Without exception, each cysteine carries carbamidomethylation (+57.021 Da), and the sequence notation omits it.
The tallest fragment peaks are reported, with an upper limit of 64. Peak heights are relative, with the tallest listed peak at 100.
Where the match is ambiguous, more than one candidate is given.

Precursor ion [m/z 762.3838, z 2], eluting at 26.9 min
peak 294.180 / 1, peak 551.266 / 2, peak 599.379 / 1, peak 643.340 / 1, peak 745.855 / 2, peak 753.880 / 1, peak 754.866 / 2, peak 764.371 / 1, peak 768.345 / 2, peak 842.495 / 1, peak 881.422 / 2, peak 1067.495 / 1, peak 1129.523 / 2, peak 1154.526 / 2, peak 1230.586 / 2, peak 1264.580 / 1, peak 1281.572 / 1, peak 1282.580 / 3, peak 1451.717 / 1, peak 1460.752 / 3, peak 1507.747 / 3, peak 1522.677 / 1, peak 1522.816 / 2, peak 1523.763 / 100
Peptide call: KIQSGEISEEEFK
Posterior probability: 90%
Mods: none
Chemical formula: C66H106N16O25
Monoisotopic mass: 1522.7515 Da
Precursor mass error: +1.0 ppm
Precursor neutral mass: 1522.753 Da
Order taken from the database: K1-I2, G5-E6, S8-E10, F12-K13
Peak annotations: 294.180: y2 +FK; 768.345: y6; 881.422: y7 +I; 1067.495: y9 +GE; 1154.526: y10 +S; 1282.580: y11 +Q; 643.340: b6; 551.266: b10²⁺; 1230.586: b11 +E; 1264.580: y11-H2O; 753.880: parent-NH3²⁺; 1523.763: parent

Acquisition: Biological source: Chryseobacterium nematophagum. Conditions of this sample: material: culture supernatant (secreted proteins); genotype: wild type; time: overnight culture; extract: TCA precipitation. Proteolysis was carried out with trypsin. Acquisition instrument: timsTOF HT.